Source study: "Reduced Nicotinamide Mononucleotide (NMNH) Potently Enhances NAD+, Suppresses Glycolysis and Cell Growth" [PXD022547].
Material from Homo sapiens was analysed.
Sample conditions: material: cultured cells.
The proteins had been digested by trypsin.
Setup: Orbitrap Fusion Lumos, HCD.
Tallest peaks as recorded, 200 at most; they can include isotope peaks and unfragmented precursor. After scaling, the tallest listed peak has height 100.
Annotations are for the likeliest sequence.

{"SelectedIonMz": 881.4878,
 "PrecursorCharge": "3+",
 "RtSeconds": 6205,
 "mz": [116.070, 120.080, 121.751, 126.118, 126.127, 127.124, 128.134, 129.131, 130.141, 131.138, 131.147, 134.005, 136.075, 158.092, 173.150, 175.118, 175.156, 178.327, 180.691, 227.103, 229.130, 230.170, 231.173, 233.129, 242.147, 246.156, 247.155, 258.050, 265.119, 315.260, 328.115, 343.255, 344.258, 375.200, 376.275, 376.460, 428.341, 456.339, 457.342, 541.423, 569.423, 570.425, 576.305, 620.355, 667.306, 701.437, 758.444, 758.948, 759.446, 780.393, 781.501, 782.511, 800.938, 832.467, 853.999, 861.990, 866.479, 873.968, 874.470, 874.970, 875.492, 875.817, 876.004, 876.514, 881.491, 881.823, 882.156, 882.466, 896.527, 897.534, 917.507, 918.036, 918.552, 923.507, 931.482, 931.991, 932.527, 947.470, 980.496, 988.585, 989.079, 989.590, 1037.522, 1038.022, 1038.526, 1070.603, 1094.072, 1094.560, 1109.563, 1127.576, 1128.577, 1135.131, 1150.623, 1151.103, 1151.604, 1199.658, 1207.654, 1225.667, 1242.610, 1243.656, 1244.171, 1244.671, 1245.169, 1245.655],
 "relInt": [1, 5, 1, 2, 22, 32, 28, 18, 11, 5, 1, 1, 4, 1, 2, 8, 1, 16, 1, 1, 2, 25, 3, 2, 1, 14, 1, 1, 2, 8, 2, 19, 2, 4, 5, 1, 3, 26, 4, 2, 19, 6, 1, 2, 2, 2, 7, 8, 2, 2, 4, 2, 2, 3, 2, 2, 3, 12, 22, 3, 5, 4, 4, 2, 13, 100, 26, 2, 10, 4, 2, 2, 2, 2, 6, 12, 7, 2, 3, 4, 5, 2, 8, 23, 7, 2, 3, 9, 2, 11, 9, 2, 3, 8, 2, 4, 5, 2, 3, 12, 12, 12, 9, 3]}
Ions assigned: [(175.118, "y1"), (246.156, "y2"), (375.200, "y3"), (667.306, "y5"), (780.393, "y6"), (980.496, "y8"), (1127.576, "y9"), (1242.610, "y10"), (873.968, "y12++"), (931.482, "y13++"), (1037.522, "y15++"), (1094.072, "y16++"), (343.255, "b1"), (456.339, "b2"), (569.423, "b3"), (781.501, "b5"), (896.527, "b6"), (758.444, "b9++"), (875.492, "b11++"), (988.585, "b13++"), (158.092, "y1-NH3"), (229.130, "y2-NH3"), (1109.563, "y9-H2O"), (866.479, "b11-H2O++"), (1225.667, "b17-H2O++"), (315.260, "a1"), (428.341, "a2"), (541.423, "a3"), (881.491, "prec+++"), (328.115, "int. PDD"), (947.470, "int. PDDFK[+229.1629]D"), (120.080, "Imm-F"), (136.075, "Imm-Y"), (230.170, "intact tag"), (126.118, "tag reporter"), (126.127, "tag reporter"), (127.124, "tag reporter"), (128.134, "tag reporter"), (129.131, "tag reporter"), (130.141, "tag reporter"), (131.138, "tag reporter"), (131.147, "tag reporter"), (231.173, "intact tag 13C"), (344.258, "b1 13C"), (457.342, "b2 13C"), (570.425, "b3 13C"), (758.948, "b9++ 13C"), (759.446, "b9++ 13C2"), (874.470, "y12++ 13C"), (874.970, "y12++ 13C2"), (897.534, "b6 13C"), (931.991, "y13++ 13C"), (989.079, "b13++ 13C"), (1128.577, "y9 13C")]
Suggested sequence: [+229.1629]-LLLPDDFK[+229.1629]DFSLLYEEAR
Certainty: very high, 99%
Modified residues: a TMT 6/10/11-plex tag on the N-terminus and a TMT 6/10/11-plex tag on K8; Chemical formula: C118[13C]8H194N24[15N]2O35; Theoretical neutral mass: 2641.4409 Da; Mass error: +0.3 ppm; Intensity explained: 58%; From protein: BTB/POZ domain-containing protein KCTD15 (KCTD15, Q96SI1); Residues the ladder does not order: P4-D5, F7-K8, Y14-E15